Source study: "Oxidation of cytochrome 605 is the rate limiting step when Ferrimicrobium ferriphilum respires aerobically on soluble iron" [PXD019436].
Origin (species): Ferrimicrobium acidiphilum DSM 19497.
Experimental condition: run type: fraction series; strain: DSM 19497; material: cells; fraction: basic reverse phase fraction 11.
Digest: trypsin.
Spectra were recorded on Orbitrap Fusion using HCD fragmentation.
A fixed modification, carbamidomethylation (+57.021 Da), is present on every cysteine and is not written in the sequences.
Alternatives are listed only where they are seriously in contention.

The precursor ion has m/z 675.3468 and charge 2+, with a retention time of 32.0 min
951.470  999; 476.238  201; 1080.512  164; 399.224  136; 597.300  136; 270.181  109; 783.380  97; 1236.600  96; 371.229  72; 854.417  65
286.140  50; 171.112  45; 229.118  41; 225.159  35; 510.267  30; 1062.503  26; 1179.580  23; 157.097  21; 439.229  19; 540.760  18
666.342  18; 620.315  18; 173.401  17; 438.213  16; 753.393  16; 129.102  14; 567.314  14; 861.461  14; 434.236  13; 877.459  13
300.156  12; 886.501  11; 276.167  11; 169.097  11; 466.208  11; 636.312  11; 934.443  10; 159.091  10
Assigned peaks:
276.167 y2 +TR
439.229 y3 +Y
510.267 y4 +A
597.300 y5 +S
783.380 y6 +W
854.417 y7 +A
951.470 y8 +P
476.238 y8^2
1080.512 y9 +E
540.760 y9^2
1179.580 y10 +V
1236.600 y11 +G
171.112 b2 +IG
270.181 b3 +V
399.224 b4 +E
567.314 b6 +PA
753.393 b7 +W
934.443 y8-17
1062.503 y9-18
371.229 a4
666.342 precursor-18^2
129.102 GV-28 internal
157.097 GV internal
169.097 PA internal
229.118 VE internal
286.140 GVE internal
159.091 immonium W
ID: IGVEPAWSAYTR
Conf.: almost certain
Formula: C62H92N16O18; Error: +1.1 ppm; Cleavages seen: 10 of 11; Protein's organism: Ferrimicrobium acidiphilum; Observed mass: 1348.679 Da